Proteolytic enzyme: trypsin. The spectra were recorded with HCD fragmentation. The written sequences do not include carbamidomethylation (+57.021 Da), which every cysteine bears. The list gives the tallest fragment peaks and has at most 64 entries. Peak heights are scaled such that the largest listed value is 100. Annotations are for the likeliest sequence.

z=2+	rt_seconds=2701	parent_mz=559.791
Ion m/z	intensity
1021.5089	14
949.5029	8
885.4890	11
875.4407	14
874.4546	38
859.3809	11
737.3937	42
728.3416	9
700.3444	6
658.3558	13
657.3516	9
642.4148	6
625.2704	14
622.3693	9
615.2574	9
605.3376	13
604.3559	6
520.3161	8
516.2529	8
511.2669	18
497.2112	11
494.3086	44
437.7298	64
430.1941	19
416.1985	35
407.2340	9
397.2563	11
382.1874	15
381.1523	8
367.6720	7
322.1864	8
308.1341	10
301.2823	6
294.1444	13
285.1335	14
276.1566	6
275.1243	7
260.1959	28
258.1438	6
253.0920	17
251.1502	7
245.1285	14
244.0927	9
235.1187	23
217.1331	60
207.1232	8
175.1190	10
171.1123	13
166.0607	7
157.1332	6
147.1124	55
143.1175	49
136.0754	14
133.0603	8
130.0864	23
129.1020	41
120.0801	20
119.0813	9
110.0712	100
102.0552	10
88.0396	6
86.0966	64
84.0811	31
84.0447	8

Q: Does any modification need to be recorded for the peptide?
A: No.

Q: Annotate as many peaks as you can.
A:
m/z 84.0447: imm Q-NH3
m/z 84.0811: imm K-NH3
m/z 86.0966: imm L/I
m/z 88.0396: imm D
m/z 110.0712: imm H
m/z 120.0801: imm F
m/z 129.1020: y1-H2O
m/z 130.0864: y1-NH3
m/z 147.1124: y1
m/z 207.1232: PH-CO internal
m/z 217.1331: a2
m/z 235.1187: PH internal
m/z 244.0927: DQ internal
m/z 245.1285: b2
m/z 251.1502: HL internal
m/z 253.0920: HD internal
m/z 260.1959: y2
m/z 285.1335: FH internal
m/z 381.1523: HDQ internal
m/z 382.1874: b3
m/z 397.2563: y3
m/z 430.1941: b7^2
m/z 437.7298: y7^2
m/z 494.3086: y4
m/z 497.2112: b4
m/z 511.2669: y8^2
m/z 605.3376: y5-NH3
m/z 622.3693: y5
m/z 625.2704: b5
m/z 737.3937: y6
m/z 859.3809: b7
m/z 874.4546: y7
m/z 1021.5089: y8

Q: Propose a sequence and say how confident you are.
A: PFHDQPHLK
Match probability: 0.99

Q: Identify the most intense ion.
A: m/z 110.0712 is imm H: the immonium ion of histidine.